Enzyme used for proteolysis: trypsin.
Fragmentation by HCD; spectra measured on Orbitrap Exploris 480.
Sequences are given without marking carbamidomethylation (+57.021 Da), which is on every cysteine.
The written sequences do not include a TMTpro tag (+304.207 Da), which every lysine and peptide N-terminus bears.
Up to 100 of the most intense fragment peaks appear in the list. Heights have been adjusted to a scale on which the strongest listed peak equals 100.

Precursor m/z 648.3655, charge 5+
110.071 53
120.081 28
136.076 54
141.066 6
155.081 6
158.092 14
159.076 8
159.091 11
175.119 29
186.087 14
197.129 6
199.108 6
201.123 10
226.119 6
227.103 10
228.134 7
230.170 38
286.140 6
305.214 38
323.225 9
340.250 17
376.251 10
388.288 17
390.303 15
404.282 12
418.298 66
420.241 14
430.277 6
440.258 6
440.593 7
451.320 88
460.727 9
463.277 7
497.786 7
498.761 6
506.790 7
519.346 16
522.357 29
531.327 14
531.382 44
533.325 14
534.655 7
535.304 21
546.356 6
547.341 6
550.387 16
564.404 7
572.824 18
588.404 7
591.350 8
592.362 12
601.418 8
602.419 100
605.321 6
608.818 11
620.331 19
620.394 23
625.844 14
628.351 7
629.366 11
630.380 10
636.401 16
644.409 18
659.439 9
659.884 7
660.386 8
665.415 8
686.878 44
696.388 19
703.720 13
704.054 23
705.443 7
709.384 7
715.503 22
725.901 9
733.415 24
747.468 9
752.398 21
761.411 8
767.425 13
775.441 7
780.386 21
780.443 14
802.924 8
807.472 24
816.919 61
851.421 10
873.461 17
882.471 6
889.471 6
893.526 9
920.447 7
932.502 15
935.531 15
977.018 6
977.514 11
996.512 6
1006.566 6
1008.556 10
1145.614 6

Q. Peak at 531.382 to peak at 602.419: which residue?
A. Measured gap 71.037 versus residue mass 71.037: a match to alanine (A).

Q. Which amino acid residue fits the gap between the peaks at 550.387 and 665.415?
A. A residue mass of 115.027, that of aspartate (D), matches the observed gap of 115.028.

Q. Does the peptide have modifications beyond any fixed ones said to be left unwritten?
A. None to report.

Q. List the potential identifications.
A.
1. LIAINANDPEASKFHDIDDVK (confident)

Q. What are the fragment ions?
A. {"imm(H)": 110.071, "imm(F)": 120.081, "intact tag": 305.214, "a1": 390.303, "b1": 418.298, "y1": 451.320, "b2": 531.382, "y2": 550.387, "b3": 602.419, "y11+++": 628.351, "y3": 665.415, "y13+++": 703.720, "y13+++ iso1": 704.054, "b4": 715.503, "y4": 780.443, "y5": 893.526, "y6": 1008.556, "y7": 1145.614}

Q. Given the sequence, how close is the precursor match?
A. m/z calculated: 648.3645. Resulting error: +1.5 ppm.